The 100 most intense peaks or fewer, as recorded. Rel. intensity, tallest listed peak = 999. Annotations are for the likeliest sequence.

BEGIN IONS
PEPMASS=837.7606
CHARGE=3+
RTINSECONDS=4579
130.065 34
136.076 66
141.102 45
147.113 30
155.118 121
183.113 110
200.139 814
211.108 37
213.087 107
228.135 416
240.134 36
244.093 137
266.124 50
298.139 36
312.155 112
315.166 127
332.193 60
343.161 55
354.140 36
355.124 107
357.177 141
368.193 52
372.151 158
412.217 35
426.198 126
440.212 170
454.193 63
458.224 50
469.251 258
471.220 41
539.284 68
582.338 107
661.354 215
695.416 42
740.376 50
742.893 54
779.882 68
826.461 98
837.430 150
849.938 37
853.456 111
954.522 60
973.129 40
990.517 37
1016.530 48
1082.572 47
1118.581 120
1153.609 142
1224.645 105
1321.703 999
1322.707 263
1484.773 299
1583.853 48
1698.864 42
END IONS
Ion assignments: [(147.113, "y1"), (332.193, "y3"), (469.251, "y4"), (582.338, "y5"), (695.416, "y6"), (826.461, "y7"), (954.522, "y8"), (1082.572, "y9"), (1153.609, "y10"), (1224.645, "y11"), (1321.703, "y12"), (661.354, "y12(2+)"), (1484.773, "y13"), (742.893, "y13(2+)"), (1583.853, "y14"), (1698.864, "y15"), (849.938, "y15(2+)"), (228.135, "b2"), (357.177, "b3"), (458.224, "b4"), (315.166, "y3-17"), (211.108, "b2-17"), (440.212, "b4-18"), (539.284, "b5-18"), (200.139, "a2"), (240.134, "internal PAA"), (244.093, "internal GAD"), (266.124, "internal HQ"), (343.161, "internal GADV"), (368.193, "internal PAAQ"), (372.151, "internal QGAD"), (136.076, "immonium Y"), (1322.707, "y12 isotope")]
Candidate: NIETVQGADVYPAAQQMLIHQGK, probability 99%
Mods: none; Theoretical neutral mass: 2510.2588 Da; Share of listed intensity explained: 77%; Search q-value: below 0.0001; Protein match: Ubiquitin receptor RAD23 (KK1_036415, A0A151RI27); Protein positions: 29-51; Precursor neutral mass: 2510.260 Da

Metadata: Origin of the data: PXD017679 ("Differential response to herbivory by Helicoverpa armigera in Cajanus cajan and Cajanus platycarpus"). This one is from Cajanus cajan. Sample details: material: leaf. Cleavage enzyme: trypsin. Measured on Q Exactive HF.